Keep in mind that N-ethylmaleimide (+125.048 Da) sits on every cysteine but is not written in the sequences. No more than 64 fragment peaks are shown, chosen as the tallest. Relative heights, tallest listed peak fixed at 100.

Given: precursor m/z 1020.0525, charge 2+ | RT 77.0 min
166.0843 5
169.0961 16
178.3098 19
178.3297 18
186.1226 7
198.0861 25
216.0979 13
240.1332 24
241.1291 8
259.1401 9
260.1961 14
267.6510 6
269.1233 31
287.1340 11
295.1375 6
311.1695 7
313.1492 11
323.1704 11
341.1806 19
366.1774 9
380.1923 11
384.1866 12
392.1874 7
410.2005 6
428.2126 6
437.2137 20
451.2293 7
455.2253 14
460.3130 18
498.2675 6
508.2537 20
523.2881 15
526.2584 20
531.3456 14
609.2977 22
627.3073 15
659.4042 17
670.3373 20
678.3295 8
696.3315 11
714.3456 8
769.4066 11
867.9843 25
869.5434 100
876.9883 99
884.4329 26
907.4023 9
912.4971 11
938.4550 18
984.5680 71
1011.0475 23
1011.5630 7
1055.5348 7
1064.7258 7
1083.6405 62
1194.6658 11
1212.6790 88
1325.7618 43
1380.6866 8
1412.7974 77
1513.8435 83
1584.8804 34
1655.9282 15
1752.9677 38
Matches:
#1 AGSAPAATSLEVDPIQASILK (0.99)
Modifications: none
Elemental formula: C89H151N23O31
Theoretical neutral mass: 2038.0946 Da
Intensity explained: 85%
Measured neutral mass: 2038.090 Da
Order not shown by the fragments: A1-S3, P14-I15, S18-I19, L20-K21
Peak labels:
169.0961 → internal AP
198.0861 → b3-18
216.0979 → b3
240.1332 → internal APA
259.1401 → a4
260.1961 → y2
269.1233 → b4-18
287.1340 → b4
311.1695 → internal APAA
313.1492 → internal GSAP
341.1806 → internal PAAT
366.1774 → b5-18
384.1866 → b5
428.2126 → internal PAATS
437.2137 → b6-18
455.2253 → b6
460.3130 → y4
498.2675 → a7
508.2537 → b7-18
526.2584 → b7
531.3456 → y5
609.2977 → b8-18
627.3073 → b8
659.4042 → y6
696.3315 → b9-18
714.3456 → b9
867.9843 → y17-18^2
869.5434 → y8
876.9883 → y17^2
912.4971 → y18^2
938.4550 → b11-18
984.5680 → y9
1011.0475 → prec-18^2
1055.5348 → b12
1083.6405 → y10
1194.6658 → y11-18
1212.6790 → y11
1325.7618 → y12
1380.6866 → b15
1412.7974 → y13
1513.8435 → y14
1584.8804 → y15
1655.9282 → y16
1752.9677 → y17

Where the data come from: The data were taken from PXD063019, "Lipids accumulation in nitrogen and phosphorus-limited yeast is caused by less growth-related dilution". Species in the dataset: Yarrowia lipolytica and Rhodotorula toruloides. The protein sample was treated with trypsin for digestion. The technique used to fragment the peptides was HCD.